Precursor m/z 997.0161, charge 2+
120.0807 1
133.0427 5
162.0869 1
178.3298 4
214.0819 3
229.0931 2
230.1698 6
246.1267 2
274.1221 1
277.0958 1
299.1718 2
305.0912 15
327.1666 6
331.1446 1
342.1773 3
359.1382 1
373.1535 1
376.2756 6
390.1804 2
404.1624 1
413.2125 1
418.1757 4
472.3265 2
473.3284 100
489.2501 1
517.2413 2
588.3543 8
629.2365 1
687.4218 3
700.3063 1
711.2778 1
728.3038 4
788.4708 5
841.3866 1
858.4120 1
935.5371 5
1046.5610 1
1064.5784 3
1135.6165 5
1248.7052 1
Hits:
1. SGC(cam)IVNNLAEFTVDPK(tmt): 99%
Mods: carbamidomethylation on C3 and a TMT 6/10/11-plex tag on K16; Formula: C84[13C]4H142N21[15N]O28S; Error: -0.6 ppm; Share of listed intensity explained: 89%; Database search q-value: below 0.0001; Source protein: Filamin-B (FLNB, O75369); Position in protein: 658-673
Peak annotations:
m/z 120.0807: immonium F
m/z 133.0427: immonium C(cam)
m/z 229.0931: NN internal
m/z 230.1698: tag ion
m/z 246.1267: C(cam)I-CO internal
m/z 274.1221: C(cam)I internal
m/z 277.0958: a3
m/z 299.1718: NLA internal
m/z 305.0912: b3
m/z 331.1446: GC(cam)I internal
m/z 342.1773: NNL internal
m/z 376.2756: y1
m/z 390.1804: a4
m/z 413.2125: NNLA internal
m/z 418.1757: b4
m/z 473.3284: y2
m/z 489.2501: a5
m/z 517.2413: b5
m/z 588.3543: y3
m/z 687.4218: y4
m/z 728.3038: b7-NH3
m/z 788.4708: y5
m/z 841.3866: b8-NH3
m/z 858.4120: b8
m/z 935.5371: y6
m/z 1046.5610: y7-H2O
m/z 1064.5784: y7
m/z 1135.6165: y8
m/z 1248.7052: y9

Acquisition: The sample was taken from Homo sapiens. Sample conditions: material: cultured cells. Proteolysis: trypsin. Mass spectrometer Orbitrap Fusion Lumos, fragmentation HCD.